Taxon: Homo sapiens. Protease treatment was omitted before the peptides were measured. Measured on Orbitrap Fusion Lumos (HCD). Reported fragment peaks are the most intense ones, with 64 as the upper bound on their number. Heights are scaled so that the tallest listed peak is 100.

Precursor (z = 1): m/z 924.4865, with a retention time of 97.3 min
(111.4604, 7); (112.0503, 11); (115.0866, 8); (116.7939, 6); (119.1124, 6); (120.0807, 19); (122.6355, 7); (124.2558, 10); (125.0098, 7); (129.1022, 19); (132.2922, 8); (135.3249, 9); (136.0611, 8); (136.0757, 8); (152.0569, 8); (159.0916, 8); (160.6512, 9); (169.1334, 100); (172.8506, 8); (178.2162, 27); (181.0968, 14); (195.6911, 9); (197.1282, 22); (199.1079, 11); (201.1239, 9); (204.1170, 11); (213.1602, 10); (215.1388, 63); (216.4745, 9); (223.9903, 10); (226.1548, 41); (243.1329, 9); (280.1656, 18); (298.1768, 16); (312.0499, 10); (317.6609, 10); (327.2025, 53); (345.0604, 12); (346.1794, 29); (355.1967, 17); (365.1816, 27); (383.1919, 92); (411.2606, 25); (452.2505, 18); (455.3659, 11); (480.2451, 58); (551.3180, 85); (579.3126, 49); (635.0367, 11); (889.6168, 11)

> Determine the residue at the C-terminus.
V (valine).

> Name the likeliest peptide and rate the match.
[Gln->pyro-Glu]-QLTGPVMPV
Probability correct: 0.99
Other contenders: none

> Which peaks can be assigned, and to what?
  197.1282 a2
  215.1388 y2
  298.1768 a3
  346.1794 y3
  355.1967 a4
  365.1816 b4-18
  383.1919 b4
  452.2505 a5
  480.2451 b5
  551.3180 a6
  579.3126 b6

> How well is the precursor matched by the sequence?
The calculated m/z equals 924.4859; accordingly, the error equals +0.6 ppm.

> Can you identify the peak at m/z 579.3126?
At m/z 579.3126 the ion is b6, which denotes the first 6 residues (QLTGPV), charge 1+.

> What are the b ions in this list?
b4, b5 and b6.

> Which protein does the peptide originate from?
Large ribosomal subunit protein eL13 (RPL13, P26373), residues 149 to 157.